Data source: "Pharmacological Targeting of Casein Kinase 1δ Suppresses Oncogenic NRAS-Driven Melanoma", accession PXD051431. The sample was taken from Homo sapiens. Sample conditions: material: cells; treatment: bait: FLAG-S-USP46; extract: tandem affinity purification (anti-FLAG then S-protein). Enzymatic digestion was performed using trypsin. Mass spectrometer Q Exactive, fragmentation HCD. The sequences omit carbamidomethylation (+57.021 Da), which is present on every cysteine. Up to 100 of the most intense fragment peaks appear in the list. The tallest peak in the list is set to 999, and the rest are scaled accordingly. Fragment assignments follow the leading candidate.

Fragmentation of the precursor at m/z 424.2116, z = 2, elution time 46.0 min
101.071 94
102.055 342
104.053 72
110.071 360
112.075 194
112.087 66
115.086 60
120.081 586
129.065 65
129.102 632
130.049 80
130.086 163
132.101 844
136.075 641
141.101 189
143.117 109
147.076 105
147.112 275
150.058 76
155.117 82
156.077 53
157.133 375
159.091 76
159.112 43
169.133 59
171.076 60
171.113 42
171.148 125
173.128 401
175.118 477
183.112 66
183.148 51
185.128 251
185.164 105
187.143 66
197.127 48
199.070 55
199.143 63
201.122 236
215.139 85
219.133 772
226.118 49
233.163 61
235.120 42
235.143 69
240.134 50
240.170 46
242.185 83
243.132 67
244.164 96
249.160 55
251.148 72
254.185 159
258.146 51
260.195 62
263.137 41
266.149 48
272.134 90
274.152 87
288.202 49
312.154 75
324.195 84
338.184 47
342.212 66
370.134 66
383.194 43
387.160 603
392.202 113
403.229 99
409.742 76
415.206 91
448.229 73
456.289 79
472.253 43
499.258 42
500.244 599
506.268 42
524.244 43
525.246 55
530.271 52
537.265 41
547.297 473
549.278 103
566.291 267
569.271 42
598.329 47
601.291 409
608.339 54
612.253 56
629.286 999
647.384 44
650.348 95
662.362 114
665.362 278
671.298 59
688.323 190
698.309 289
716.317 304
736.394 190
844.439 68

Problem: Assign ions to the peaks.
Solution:
- 102.055: immonium E
- 112.087: immonium R-NH3
- 132.101: y1
- 201.122: y2-H2O
- 219.133: y2
- 272.134: b2
- 370.134: b3-NH3
- 387.160: b3
- 415.206: precursor-H2O^2
- 500.244: b4
- 601.291: a5
- 612.253: b5-NH3
- 629.286: b5
- 688.323: a6
- 698.309: b6-H2O
- 716.317: b6

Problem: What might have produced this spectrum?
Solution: RDDLESL
Est. probability: 95%

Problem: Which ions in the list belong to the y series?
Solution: y1 and y2.

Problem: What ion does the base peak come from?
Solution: Ion b5 is the peak at m/z 629.286: the first 5 residues (RDDLE), charge 1+.

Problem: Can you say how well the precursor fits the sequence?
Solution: m/z (calc) = 424.2114; error = +0.4 ppm.